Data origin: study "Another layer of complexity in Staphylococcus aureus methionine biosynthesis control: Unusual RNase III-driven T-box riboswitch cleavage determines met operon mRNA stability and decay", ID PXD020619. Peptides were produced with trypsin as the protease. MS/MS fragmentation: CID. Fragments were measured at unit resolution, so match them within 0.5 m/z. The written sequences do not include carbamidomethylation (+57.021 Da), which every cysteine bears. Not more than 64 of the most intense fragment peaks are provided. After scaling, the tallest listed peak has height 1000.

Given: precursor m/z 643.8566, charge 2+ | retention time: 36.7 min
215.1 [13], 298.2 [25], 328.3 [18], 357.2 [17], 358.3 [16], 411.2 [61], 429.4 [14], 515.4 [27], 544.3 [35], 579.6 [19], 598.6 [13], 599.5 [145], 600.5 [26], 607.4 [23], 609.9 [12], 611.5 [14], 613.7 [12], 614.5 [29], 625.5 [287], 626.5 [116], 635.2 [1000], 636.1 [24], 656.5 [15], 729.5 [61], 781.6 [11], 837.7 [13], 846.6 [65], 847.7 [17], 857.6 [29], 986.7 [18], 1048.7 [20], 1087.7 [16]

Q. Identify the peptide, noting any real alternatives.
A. QATEKDVVQIR (0.99)

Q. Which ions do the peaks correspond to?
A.
635.2  precursor-H2O 2+
729.5  y6
544.3  y9 2+
614.5  y5
857.6  y7
515.4  y4

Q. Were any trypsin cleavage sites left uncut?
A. 1, C-terminal to K5.

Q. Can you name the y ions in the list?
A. y4, y5, y6, y7 and y9.

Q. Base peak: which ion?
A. m/z 635.2 represents precursor-H2O 2+, namely the whole peptide after loss of water.